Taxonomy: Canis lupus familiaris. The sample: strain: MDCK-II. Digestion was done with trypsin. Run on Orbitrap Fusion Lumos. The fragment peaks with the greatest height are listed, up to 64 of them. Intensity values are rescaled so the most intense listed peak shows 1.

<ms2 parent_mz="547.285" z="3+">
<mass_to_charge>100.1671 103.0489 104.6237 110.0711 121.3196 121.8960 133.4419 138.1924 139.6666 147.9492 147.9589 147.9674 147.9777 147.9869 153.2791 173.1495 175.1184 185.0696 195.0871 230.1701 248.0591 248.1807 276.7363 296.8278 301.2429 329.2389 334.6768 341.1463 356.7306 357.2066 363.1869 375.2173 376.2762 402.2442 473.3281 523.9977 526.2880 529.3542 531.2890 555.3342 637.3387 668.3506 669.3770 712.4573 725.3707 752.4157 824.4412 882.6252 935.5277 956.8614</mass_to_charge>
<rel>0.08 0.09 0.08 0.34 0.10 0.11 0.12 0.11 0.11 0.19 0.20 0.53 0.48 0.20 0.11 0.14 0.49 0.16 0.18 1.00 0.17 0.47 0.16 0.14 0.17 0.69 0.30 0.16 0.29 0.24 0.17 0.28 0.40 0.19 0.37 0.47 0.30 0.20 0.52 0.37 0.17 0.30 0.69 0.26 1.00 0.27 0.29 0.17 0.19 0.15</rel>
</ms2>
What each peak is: 175.1184 -> y1; 402.2442 -> y3; 531.2890 -> y4; 668.3506 -> y5; 334.6768 -> y5^2; 725.3707 -> y6; 363.1869 -> y6^2; 824.4412 -> y7; 329.2389 -> b1; 555.3342 -> b3; 669.3770 -> b4; 752.4157 -> b5-CH4SO; 301.2429 -> a1; 341.1463 -> int(PEN); 110.0711 -> immonium H; 230.1701 -> tag ion
First choice: (+229.16)-VPENM(+15.99)VGHEVQR
Posterior probability: 99%
Not ruled out: none in contention
PTMs: a TMT 6/10/11-plex tag on the N-terminus and oxidation on M5
Calculated monoisotopic mass: 1638.8351 Da
Matched intensity: 48%
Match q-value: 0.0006
Organism: Canis lupus